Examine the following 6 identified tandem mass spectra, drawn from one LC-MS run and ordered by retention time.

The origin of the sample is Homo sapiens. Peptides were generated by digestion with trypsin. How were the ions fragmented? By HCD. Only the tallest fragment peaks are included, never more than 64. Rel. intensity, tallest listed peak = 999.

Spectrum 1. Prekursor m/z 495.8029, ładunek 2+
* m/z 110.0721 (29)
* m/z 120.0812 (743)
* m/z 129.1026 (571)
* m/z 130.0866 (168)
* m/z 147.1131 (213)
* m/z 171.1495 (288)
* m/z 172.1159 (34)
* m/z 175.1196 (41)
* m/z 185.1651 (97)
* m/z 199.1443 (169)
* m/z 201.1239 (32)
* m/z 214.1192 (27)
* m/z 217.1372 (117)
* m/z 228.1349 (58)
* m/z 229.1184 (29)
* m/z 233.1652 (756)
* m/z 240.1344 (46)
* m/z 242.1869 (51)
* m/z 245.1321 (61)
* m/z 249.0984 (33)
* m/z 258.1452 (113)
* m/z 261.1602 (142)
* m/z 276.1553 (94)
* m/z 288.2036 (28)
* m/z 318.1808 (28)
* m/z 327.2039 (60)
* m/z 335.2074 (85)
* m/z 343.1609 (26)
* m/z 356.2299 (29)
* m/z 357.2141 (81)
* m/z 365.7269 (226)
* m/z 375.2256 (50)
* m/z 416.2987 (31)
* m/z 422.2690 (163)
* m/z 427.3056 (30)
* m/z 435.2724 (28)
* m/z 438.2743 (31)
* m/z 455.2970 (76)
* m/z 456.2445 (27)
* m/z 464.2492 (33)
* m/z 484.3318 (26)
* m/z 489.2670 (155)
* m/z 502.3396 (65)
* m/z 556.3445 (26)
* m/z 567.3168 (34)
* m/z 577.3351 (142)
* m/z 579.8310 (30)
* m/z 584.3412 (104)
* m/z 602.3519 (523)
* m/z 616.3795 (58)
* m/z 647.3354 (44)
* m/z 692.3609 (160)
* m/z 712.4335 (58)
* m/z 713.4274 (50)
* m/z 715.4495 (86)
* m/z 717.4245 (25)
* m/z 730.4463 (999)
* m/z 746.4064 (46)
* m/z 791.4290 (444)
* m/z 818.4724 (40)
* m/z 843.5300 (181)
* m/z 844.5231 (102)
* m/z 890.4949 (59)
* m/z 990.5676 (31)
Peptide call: FLKLNVEK, probability 99%
Protein: Thioredoxin domain-containing protein 9 (TXNDC9, O14530)
Annotated peaks:
* m/z 110.0721 (29) "none"
* m/z 120.0812 (743) "F immonium"
* m/z 129.1026 (571) "y1-H2O"
* m/z 130.0866 (168) "y1-NH3"
* m/z 147.1131 (213) "y1"
* m/z 171.1495 (288) "none"
* m/z 172.1159 (34) "none"
* m/z 175.1196 (41) "none"
* m/z 185.1651 (97) "none"
* m/z 199.1443 (169) "none"
* m/z 201.1239 (32) "int(VE-CO)"
* m/z 214.1192 (27) "int(NV)"
* m/z 217.1372 (117) "none"
* m/z 228.1349 (58) "int(LN)"
* m/z 229.1184 (29) "int(VE)"
* m/z 233.1652 (756) "a2"
* m/z 240.1344 (46) "none"
* m/z 242.1869 (51) "int(LK)"
* m/z 245.1321 (61) "none"
* m/z 249.0984 (33) "none"
* m/z 258.1452 (113) "y2-H2O"
* m/z 261.1602 (142) "b2"
* m/z 276.1553 (94) "y2"
* m/z 288.2036 (28) "none"
* m/z 318.1808 (28) "none"
* m/z 327.2039 (60) "int(LNV)"
* m/z 335.2074 (85) "none"
* m/z 343.1609 (26) "int(NVE)"
* m/z 356.2299 (29) "int(KLN)"
* m/z 357.2141 (81) "y3-H2O"
* m/z 365.7269 (226) "y6²⁺"
* m/z 375.2256 (50) "y3"
* m/z 416.2987 (31) "none"
* m/z 422.2690 (163) "y7²⁺"
* m/z 427.3056 (30) "none"
* m/z 435.2724 (28) "none"
* m/z 438.2743 (31) "none"
* m/z 455.2970 (76) "int(KLNV)"
* m/z 456.2445 (27) "int(LNVE)"
* m/z 464.2492 (33) "none"
* m/z 484.3318 (26) "b4-H2O"
* m/z 489.2670 (155) "y4"
* m/z 502.3396 (65) "b4"
* m/z 556.3445 (26) "none"
* m/z 567.3168 (34) "none"
* m/z 577.3351 (142) "none"
* m/z 579.8310 (30) "none"
* m/z 584.3412 (104) "y5-H2O"
* m/z 602.3519 (523) "y5"
* m/z 616.3795 (58) "b5"
* m/z 647.3354 (44) "none"
* m/z 692.3609 (160) "none"
* m/z 712.4335 (58) "y6-H2O"
* m/z 713.4274 (50) "none"
* m/z 715.4495 (86) "b6"
* m/z 717.4245 (25) "none"
* m/z 730.4463 (999) "y6"
* m/z 746.4064 (46) "none"
* m/z 791.4290 (444) "none"
* m/z 818.4724 (40) "none"
* m/z 843.5300 (181) "y7"
* m/z 844.5231 (102) "none"
* m/z 890.4949 (59) "none"
* m/z 990.5676 (31) "none"

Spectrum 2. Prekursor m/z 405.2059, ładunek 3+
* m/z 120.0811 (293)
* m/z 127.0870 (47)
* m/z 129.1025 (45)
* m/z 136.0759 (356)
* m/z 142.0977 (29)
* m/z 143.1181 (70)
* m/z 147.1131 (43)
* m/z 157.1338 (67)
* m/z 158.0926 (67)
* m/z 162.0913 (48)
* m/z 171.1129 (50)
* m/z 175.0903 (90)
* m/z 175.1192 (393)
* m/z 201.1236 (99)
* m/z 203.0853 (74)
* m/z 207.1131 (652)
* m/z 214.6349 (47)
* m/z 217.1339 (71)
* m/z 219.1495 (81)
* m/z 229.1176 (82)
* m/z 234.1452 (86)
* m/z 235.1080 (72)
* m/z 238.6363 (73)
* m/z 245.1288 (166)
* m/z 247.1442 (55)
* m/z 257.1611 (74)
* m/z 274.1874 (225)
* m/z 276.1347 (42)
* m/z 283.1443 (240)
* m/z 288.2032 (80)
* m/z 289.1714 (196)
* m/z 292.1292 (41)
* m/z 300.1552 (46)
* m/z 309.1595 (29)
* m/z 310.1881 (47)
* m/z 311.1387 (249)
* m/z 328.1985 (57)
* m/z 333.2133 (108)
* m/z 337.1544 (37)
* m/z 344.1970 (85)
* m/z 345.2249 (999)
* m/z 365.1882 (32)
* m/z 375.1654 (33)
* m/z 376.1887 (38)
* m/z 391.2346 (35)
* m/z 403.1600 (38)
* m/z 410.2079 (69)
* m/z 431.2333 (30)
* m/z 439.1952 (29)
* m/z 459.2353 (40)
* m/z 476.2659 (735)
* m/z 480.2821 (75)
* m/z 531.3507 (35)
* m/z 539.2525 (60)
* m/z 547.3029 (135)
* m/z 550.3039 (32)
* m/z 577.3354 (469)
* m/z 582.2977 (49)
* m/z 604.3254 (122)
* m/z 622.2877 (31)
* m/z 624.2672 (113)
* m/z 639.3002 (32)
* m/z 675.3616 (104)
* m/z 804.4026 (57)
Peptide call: YFVEAGAMAVR, probability 99%
Protein: T-complex protein 1 subunit alpha (TCP1, P17987)
Annotated peaks:
* m/z 120.0811 (293) "F immonium"
* m/z 127.0870 (47) "none"
* m/z 129.1025 (45) "none"
* m/z 136.0759 (356) "Y immonium"
* m/z 142.0977 (29) "none"
* m/z 143.1181 (70) "int(AV-CO)"
* m/z 147.1131 (43) "none"
* m/z 157.1338 (67) "none"
* m/z 158.0926 (67) "y1-NH3"
* m/z 162.0913 (48) "none"
* m/z 171.1129 (50) "int(AV)"
* m/z 175.0903 (90) "int(AM-CO)"
* m/z 175.1192 (393) "y1"
* m/z 201.1236 (99) "int(VE-CO)"
* m/z 203.0853 (74) "int(AM)"
* m/z 207.1131 (652) "none"
* m/z 214.6349 (47) "none"
* m/z 217.1339 (71) "none"
* m/z 219.1495 (81) "int(FV-CO)"
* m/z 229.1176 (82) "int(VE)"
* m/z 234.1452 (86) "none"
* m/z 235.1080 (72) "none"
* m/z 238.6363 (73) "y4²⁺"
* m/z 245.1288 (166) "none"
* m/z 247.1442 (55) "int(FV)"
* m/z 257.1611 (74) "y2-NH3"
* m/z 274.1874 (225) "y2"
* m/z 276.1347 (42) "none"
* m/z 283.1443 (240) "a2"
* m/z 288.2032 (80) "none"
* m/z 289.1714 (196) "none"
* m/z 292.1292 (41) "none"
* m/z 300.1552 (46) "int(VEA)"
* m/z 309.1595 (29) "none"
* m/z 310.1881 (47) "none"
* m/z 311.1387 (249) "b2"
* m/z 328.1985 (57) "y3-NH3"
* m/z 333.2133 (108) "none"
* m/z 337.1544 (37) "none"
* m/z 344.1970 (85) "none"
* m/z 345.2249 (999) "y3"
* m/z 365.1882 (32) "none"
* m/z 375.1654 (33) "none"
* m/z 376.1887 (38) "int(FVE)"
* m/z 391.2346 (35) "none"
* m/z 403.1600 (38) "none"
* m/z 410.2079 (69) "b3"
* m/z 431.2333 (30) "none"
* m/z 439.1952 (29) "none"
* m/z 459.2353 (40) "y4-NH3"
* m/z 476.2659 (735) "y4"
* m/z 480.2821 (75) "none"
* m/z 531.3507 (35) "none"
* m/z 539.2525 (60) "b4"
* m/z 547.3029 (135) "y5"
* m/z 550.3039 (32) "none"
* m/z 577.3354 (469) "none"
* m/z 582.2977 (49) "none"
* m/z 604.3254 (122) "y6"
* m/z 622.2877 (31) "none"
* m/z 624.2672 (113) "none"
* m/z 639.3002 (32) "none"
* m/z 675.3616 (104) "y7"
* m/z 804.4026 (57) "y8"

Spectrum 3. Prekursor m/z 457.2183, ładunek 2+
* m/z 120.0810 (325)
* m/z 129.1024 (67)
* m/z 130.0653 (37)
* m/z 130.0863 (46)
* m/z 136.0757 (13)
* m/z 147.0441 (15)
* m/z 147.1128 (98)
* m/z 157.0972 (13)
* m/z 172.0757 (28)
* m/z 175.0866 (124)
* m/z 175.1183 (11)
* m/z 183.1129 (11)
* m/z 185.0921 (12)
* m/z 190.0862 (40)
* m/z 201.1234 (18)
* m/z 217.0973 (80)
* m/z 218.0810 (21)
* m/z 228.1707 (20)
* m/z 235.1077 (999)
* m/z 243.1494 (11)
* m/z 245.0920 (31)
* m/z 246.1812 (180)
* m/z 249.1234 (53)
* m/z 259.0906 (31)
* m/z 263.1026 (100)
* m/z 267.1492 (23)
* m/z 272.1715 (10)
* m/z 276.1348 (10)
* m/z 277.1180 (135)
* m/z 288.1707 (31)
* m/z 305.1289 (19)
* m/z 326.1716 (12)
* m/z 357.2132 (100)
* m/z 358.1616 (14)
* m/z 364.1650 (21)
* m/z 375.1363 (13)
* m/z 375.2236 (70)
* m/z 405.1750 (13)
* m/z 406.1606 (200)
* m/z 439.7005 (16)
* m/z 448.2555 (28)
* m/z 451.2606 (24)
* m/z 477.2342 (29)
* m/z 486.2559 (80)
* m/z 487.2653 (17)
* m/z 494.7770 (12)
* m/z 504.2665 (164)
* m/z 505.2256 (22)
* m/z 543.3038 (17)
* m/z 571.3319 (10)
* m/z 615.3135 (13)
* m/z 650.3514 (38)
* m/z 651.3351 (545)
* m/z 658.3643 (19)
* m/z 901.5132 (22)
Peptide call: DFFQ[Deamidated]EVK, probability 99%
Protein: Thioredoxin domain-containing protein 9 (TXNDC9, O14530)
Annotated peaks:
* m/z 120.0810 (325) "F immonium"
* m/z 129.1024 (67) "y1-H2O"
* m/z 130.0653 (37) "none"
* m/z 130.0863 (46) "y1-NH3"
* m/z 136.0757 (13) "none"
* m/z 147.0441 (15) "none"
* m/z 147.1128 (98) "y1"
* m/z 157.0972 (13) "none"
* m/z 172.0757 (28) "none"
* m/z 175.0866 (124) "none"
* m/z 175.1183 (11) "none"
* m/z 183.1129 (11) "none"
* m/z 185.0921 (12) "none"
* m/z 190.0862 (40) "none"
* m/z 201.1234 (18) "none"
* m/z 217.0973 (80) "none"
* m/z 218.0810 (21) "none"
* m/z 228.1707 (20) "y2-H2O"
* m/z 235.1077 (999) "a2"
* m/z 243.1494 (11) "none"
* m/z 245.0920 (31) "b2-H2O"
* m/z 246.1812 (180) "y2"
* m/z 249.1234 (53) "int(FQ[Deamidated]-CO)"
* m/z 259.0906 (31) "int(Q[Deamidated]E)"
* m/z 263.1026 (100) "b2"
* m/z 267.1492 (23) "none"
* m/z 272.1715 (10) "none"
* m/z 276.1348 (10) "none"
* m/z 277.1180 (135) "int(FQ[Deamidated])"
* m/z 288.1707 (31) "none"
* m/z 305.1289 (19) "none"
* m/z 326.1716 (12) "y5²⁺"
* m/z 357.2132 (100) "y3-H2O"
* m/z 358.1616 (14) "int(Q[Deamidated]EV)"
* m/z 364.1650 (21) "none"
* m/z 375.1363 (13) "none"
* m/z 375.2236 (70) "y3"
* m/z 405.1750 (13) "none"
* m/z 406.1606 (200) "int(FQ[Deamidated]E)"
* m/z 439.7005 (16) "none"
* m/z 448.2555 (28) "none"
* m/z 451.2606 (24) "none"
* m/z 477.2342 (29) "none"
* m/z 486.2559 (80) "y4-H2O"
* m/z 487.2653 (17) "none"
* m/z 494.7770 (12) "none"
* m/z 504.2665 (164) "y4"
* m/z 505.2256 (22) "int(FQ[Deamidated]EV)"
* m/z 543.3038 (17) "none"
* m/z 571.3319 (10) "none"
* m/z 615.3135 (13) "none"
* m/z 650.3514 (38) "none"
* m/z 651.3351 (545) "y5"
* m/z 658.3643 (19) "none"
* m/z 901.5132 (22) "none"

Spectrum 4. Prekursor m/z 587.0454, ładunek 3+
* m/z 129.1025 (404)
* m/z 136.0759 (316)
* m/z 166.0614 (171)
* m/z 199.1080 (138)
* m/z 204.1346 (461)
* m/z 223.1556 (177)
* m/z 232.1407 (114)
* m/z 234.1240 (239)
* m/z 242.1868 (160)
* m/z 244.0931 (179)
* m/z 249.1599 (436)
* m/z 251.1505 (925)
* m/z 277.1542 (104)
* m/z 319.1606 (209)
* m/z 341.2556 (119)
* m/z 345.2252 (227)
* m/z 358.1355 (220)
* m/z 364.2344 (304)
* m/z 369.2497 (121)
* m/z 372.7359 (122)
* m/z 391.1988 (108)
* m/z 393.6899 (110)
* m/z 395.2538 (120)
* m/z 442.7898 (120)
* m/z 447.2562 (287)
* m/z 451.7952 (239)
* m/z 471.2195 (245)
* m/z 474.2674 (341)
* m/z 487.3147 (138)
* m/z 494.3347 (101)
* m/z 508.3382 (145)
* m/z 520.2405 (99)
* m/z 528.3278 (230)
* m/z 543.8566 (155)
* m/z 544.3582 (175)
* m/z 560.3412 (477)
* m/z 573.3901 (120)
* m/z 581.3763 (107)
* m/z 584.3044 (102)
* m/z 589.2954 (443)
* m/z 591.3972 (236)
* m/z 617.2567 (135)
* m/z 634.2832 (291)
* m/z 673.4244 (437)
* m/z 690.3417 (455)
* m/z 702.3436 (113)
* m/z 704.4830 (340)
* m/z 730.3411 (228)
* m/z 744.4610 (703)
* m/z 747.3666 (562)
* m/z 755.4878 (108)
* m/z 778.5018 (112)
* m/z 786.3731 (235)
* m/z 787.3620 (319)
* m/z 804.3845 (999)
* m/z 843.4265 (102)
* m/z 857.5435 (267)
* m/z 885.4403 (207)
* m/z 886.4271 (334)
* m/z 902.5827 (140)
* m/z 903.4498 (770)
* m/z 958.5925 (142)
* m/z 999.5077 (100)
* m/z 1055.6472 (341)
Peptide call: LHIKVIPTLALLKDGK, probability 99%
Protein: Thioredoxin domain-containing protein 9 (TXNDC9, O14530)
Annotated peaks:
* m/z 129.1025 (404) "y1-H2O"
* m/z 136.0759 (316) "none"
* m/z 166.0614 (171) "none"
* m/z 199.1080 (138) "int(PT)"
* m/z 204.1346 (461) "y2"
* m/z 223.1556 (177) "a2"
* m/z 232.1407 (114) "none"
* m/z 234.1240 (239) "none"
* m/z 242.1868 (160) "int(IK)"
* m/z 244.0931 (179) "none"
* m/z 249.1599 (436) "none"
* m/z 251.1505 (925) "b2"
* m/z 277.1542 (104) "none"
* m/z 319.1606 (209) "y3"
* m/z 341.2556 (119) "int(IKV)"
* m/z 345.2252 (227) "none"
* m/z 358.1355 (220) "none"
* m/z 364.2344 (304) "b3"
* m/z 369.2497 (121) "none"
* m/z 372.7359 (122) "y7²⁺"
* m/z 391.1988 (108) "none"
* m/z 393.6899 (110) "none"
* m/z 395.2538 (120) "none"
* m/z 442.7898 (120) "b8-H2O²⁺"
* m/z 447.2562 (287) "y4"
* m/z 451.7952 (239) "b8²⁺"
* m/z 471.2195 (245) "none"
* m/z 474.2674 (341) "none"
* m/z 487.3147 (138) "none"
* m/z 494.3347 (101) "none"
* m/z 508.3382 (145) "b9²⁺"
* m/z 520.2405 (99) "none"
* m/z 528.3278 (230) "y10²⁺"
* m/z 543.8566 (155) "b10²⁺"
* m/z 544.3582 (175) "b10²⁺+i"
* m/z 560.3412 (477) "y5"
* m/z 573.3901 (120) "b5-H2O"
* m/z 581.3763 (107) "none"
* m/z 584.3044 (102) "none"
* m/z 589.2954 (443) "none"
* m/z 591.3972 (236) "b5"
* m/z 617.2567 (135) "none"
* m/z 634.2832 (291) "none"
* m/z 673.4244 (437) "y6"
* m/z 690.3417 (455) "none"
* m/z 702.3436 (113) "none"
* m/z 704.4830 (340) "b6"
* m/z 730.3411 (228) "none"
* m/z 744.4610 (703) "y7"
* m/z 747.3666 (562) "none"
* m/z 755.4878 (108) "none"
* m/z 778.5018 (112) "b14²⁺"
* m/z 786.3731 (235) "none"
* m/z 787.3620 (319) "none"
* m/z 804.3845 (999) "none"
* m/z 843.4265 (102) "none"
* m/z 857.5435 (267) "y8"
* m/z 885.4403 (207) "none"
* m/z 886.4271 (334) "none"
* m/z 902.5827 (140) "b8"
* m/z 903.4498 (770) "none"
* m/z 958.5925 (142) "y9"
* m/z 999.5077 (100) "none"
* m/z 1055.6472 (341) "y10"

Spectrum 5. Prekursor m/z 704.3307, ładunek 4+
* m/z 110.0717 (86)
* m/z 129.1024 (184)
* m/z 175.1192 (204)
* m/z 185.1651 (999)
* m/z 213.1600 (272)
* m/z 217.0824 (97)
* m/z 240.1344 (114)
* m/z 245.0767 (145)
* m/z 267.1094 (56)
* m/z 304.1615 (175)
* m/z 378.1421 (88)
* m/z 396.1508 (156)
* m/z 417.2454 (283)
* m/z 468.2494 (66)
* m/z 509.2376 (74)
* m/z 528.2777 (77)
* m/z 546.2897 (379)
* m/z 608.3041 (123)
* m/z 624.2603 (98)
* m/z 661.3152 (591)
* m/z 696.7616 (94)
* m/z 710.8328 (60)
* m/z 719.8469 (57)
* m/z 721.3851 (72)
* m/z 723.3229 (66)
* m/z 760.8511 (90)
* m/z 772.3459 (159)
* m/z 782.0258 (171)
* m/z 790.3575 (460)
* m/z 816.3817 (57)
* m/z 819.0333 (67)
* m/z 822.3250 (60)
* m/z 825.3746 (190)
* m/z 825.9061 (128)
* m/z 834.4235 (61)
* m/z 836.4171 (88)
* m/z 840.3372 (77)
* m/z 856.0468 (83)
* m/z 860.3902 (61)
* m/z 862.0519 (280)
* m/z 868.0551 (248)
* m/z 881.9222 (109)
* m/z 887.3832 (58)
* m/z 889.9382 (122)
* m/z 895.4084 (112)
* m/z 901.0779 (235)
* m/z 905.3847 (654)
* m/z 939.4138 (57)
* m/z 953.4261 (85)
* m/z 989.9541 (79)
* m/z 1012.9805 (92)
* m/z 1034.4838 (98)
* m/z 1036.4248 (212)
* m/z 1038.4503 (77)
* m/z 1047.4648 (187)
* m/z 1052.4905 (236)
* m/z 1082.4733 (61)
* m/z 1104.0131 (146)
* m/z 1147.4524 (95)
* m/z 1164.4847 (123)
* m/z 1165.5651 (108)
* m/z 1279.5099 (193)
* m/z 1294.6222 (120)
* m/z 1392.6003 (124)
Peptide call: LVEEHLDSEIQ[Deamidated]KLDQMDEDELER, probability 99%
Protein: Thioredoxin domain-containing protein 9 (TXNDC9, O14530)
Annotated peaks:
* m/z 110.0717 (86) "H immonium"
* m/z 129.1024 (184) "none"
* m/z 175.1192 (204) "y1"
* m/z 185.1651 (999) "a2"
* m/z 213.1600 (272) "b2"
* m/z 217.0824 (97) "int(SE)"
* m/z 240.1344 (114) "none"
* m/z 245.0767 (145) "int(DE)"
* m/z 267.1094 (56) "int(EH)"
* m/z 304.1615 (175) "y2"
* m/z 378.1421 (88) "int(EEH-H2O)"
* m/z 396.1508 (156) "int(EEH)"
* m/z 417.2454 (283) "y3"
* m/z 468.2494 (66) "none"
* m/z 509.2376 (74) "int(EEHL)"
* m/z 528.2777 (77) "y4-H2O"
* m/z 546.2897 (379) "y4"
* m/z 608.3041 (123) "b5"
* m/z 624.2603 (98) "none"
* m/z 661.3152 (591) "y5"
* m/z 696.7616 (94) "none"
* m/z 710.8328 (60) "none"
* m/z 719.8469 (57) "none"
* m/z 721.3851 (72) "b6"
* m/z 723.3229 (66) "none"
* m/z 760.8511 (90) "y12²⁺"
* m/z 772.3459 (159) "y6-H2O"
* m/z 782.0258 (171) "y19³⁺"
* m/z 790.3575 (460) "y6"
* m/z 816.3817 (57) "none"
* m/z 819.0333 (67) "none"
* m/z 822.3250 (60) "none"
* m/z 825.3746 (190) "y13²⁺"
* m/z 825.9061 (128) "none"
* m/z 834.4235 (61) "none"
* m/z 836.4171 (88) "b7"
* m/z 840.3372 (77) "none"
* m/z 856.0468 (83) "none"
* m/z 860.3902 (61) "none"
* m/z 862.0519 (280) "none"
* m/z 868.0551 (248) "y21³⁺"
* m/z 881.9222 (109) "y14²⁺"
* m/z 887.3832 (58) "y7-H2O"
* m/z 889.9382 (122) "b15²⁺"
* m/z 895.4084 (112) "none"
* m/z 901.0779 (235) "y22³⁺"
* m/z 905.3847 (654) "y7"
* m/z 939.4138 (57) "none"
* m/z 953.4261 (85) "none"
* m/z 989.9541 (79) "y16²⁺"
* m/z 1012.9805 (92) "b17²⁺"
* m/z 1034.4838 (98) "b9-H2O"
* m/z 1036.4248 (212) "y8"
* m/z 1038.4503 (77) "y17-H2O²⁺"
* m/z 1047.4648 (187) "y17²⁺"
* m/z 1052.4905 (236) "b9"
* m/z 1082.4733 (61) "none"
* m/z 1104.0131 (146) "y18²⁺"
* m/z 1147.4524 (95) "y9-NH3"
* m/z 1164.4847 (123) "y9"
* m/z 1165.5651 (108) "b10"
* m/z 1279.5099 (193) "y10"
* m/z 1294.6222 (120) "b11"
* m/z 1392.6003 (124) "y11"

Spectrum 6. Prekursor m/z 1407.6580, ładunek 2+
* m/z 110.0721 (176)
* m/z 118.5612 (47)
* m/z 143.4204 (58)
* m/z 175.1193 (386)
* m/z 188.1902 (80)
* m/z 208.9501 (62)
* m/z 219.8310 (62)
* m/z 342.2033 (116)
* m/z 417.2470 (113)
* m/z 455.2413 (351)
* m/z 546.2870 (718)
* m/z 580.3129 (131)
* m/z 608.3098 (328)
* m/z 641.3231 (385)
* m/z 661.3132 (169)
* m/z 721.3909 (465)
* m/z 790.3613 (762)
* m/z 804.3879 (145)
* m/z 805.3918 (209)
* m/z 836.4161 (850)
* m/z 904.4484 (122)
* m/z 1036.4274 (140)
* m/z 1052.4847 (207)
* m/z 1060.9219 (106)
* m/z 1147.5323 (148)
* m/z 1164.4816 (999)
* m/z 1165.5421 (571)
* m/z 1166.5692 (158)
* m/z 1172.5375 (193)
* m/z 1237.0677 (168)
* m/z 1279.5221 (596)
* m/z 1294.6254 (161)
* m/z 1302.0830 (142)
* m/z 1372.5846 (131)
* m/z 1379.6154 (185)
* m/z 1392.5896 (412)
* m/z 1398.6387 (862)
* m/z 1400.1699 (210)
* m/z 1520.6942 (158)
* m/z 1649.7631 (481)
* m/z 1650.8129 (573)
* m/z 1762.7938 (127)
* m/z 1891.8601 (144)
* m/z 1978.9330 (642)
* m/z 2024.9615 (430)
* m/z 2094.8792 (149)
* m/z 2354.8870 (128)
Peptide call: LVEEHLDSEIQ[Deamidated]KLDQMDEDELER, probability 99%
Protein: Thioredoxin domain-containing protein 9 (TXNDC9, O14530)
Annotated peaks:
* m/z 110.0721 (176) "H immonium"
* m/z 118.5612 (47) "none"
* m/z 143.4204 (58) "none"
* m/z 175.1193 (386) "y1"
* m/z 188.1902 (80) "none"
* m/z 208.9501 (62) "none"
* m/z 219.8310 (62) "none"
* m/z 342.2033 (116) "b3"
* m/z 417.2470 (113) "y3"
* m/z 455.2413 (351) "none"
* m/z 546.2870 (718) "y4"
* m/z 580.3129 (131) "a5"
* m/z 608.3098 (328) "b5"
* m/z 641.3231 (385) "none"
* m/z 661.3132 (169) "y5"
* m/z 721.3909 (465) "b6"
* m/z 790.3613 (762) "y6"
* m/z 804.3879 (145) "none"
* m/z 805.3918 (209) "none"
* m/z 836.4161 (850) "b7"
* m/z 904.4484 (122) "none"
* m/z 1036.4274 (140) "y8"
* m/z 1052.4847 (207) "b9"
* m/z 1060.9219 (106) "none"
* m/z 1147.5323 (148) "none"
* m/z 1164.4816 (999) "y9"
* m/z 1165.5421 (571) "none"
* m/z 1166.5692 (158) "none"
* m/z 1172.5375 (193) "y19²⁺"
* m/z 1237.0677 (168) "y20²⁺"
* m/z 1279.5221 (596) "y10"
* m/z 1294.6254 (161) "b11"
* m/z 1302.0830 (142) "none"
* m/z 1372.5846 (131) "none"
* m/z 1379.6154 (185) "none"
* m/z 1392.5896 (412) "y11"
* m/z 1398.6387 (862) "precursor-H2O²⁺"
* m/z 1400.1699 (210) "none"
* m/z 1520.6942 (158) "y12"
* m/z 1649.7631 (481) "y13"
* m/z 1650.8129 (573) "b14"
* m/z 1762.7938 (127) "y14"
* m/z 1891.8601 (144) "y15"
* m/z 1978.9330 (642) "none"
* m/z 2024.9615 (430) "b17"
* m/z 2094.8792 (149) "none"
* m/z 2354.8870 (128) "none"